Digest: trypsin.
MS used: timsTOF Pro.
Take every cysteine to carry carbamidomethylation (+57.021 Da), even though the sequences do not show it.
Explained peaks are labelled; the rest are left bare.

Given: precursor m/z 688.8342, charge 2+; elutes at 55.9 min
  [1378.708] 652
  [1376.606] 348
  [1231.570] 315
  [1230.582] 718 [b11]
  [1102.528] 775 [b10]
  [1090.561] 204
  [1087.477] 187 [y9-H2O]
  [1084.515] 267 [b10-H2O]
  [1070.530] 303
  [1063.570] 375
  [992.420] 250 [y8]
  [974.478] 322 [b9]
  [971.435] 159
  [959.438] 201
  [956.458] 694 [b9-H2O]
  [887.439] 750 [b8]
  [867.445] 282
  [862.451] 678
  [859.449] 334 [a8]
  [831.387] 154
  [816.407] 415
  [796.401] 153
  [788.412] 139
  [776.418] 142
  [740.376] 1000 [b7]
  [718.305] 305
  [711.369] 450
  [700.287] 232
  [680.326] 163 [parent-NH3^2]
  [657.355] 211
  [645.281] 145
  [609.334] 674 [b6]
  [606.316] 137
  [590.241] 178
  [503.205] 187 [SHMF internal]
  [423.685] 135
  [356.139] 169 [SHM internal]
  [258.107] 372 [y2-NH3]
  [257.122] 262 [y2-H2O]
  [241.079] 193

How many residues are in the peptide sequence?
Its length is 12 residues.

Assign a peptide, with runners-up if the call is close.
ASLISHMFSQQQ [high]

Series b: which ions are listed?
b6, b7, b8, b9, b10 and b11.

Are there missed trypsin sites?
None were missed.

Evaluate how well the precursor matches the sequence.
With a calculated m/z of 688.8350, the error comes to -1.2 ppm.

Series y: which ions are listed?
y8.